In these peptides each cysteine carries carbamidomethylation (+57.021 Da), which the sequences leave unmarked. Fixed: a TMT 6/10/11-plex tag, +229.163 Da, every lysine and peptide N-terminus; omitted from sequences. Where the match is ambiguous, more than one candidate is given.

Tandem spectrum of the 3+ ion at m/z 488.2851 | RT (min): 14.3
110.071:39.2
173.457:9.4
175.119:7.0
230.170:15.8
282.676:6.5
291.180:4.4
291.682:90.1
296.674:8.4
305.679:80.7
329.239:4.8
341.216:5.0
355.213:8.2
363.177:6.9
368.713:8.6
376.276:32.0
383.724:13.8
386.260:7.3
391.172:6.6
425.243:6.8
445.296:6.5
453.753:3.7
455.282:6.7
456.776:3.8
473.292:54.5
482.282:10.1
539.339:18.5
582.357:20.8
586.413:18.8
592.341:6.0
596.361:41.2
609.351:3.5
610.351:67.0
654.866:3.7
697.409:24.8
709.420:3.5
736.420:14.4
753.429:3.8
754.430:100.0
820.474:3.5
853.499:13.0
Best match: VGSHVGTGYK
Posterior probability: 99%
Competing matches: none
Modified residues: only the fixed ones; Molecular formula: C60[13C]8H109N15[15N]2O18; Calculated monoisotopic mass: 1461.8346 Da; Precursor error: -0.7 ppm; Explained intensity: 78%; Backbone bonds with an ion: 9 of 9; Protein: Stabilizer of axonemal microtubules 4 (SAXO4, Q7Z5V6); Position in protein: 45-54; Taxon: Homo sapiens; Neutral mass: 1461.833 Da; Residues whose order the peaks leave open: none
What each peak is:
* 376.276 = y1
* 539.339 = y2
* 596.361 = y3
* 697.409 = y4
* 754.430 = y5
* 853.499 = y6
* 329.239 = b1
* 386.260 = b2
* 473.292 = b3
* 610.351 = b4
* 305.679 = b4++
* 709.420 = b5
* 355.213 = b5++
* 383.724 = b6++
* 736.420 = y5-H2O
* 368.713 = y5-H2O++
* 455.282 = b3-H2O
* 592.341 = b4-H2O
* 296.674 = b4-H2O++
* 425.243 = b7-H2O++
* 453.753 = b8-H2O++
* 445.296 = a3
* 582.357 = a4
* 482.282 = prec-H2O+++
* 110.071 = imm H
* 230.170 = cleaved tag

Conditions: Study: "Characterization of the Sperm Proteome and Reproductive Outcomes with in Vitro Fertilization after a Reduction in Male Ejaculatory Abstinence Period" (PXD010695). Organism of origin: Homo sapiens. Proteins were cut into peptides with trypsin. The peptide ions were fragmented by HCD; the mass spectrometer was Orbitrap Fusion.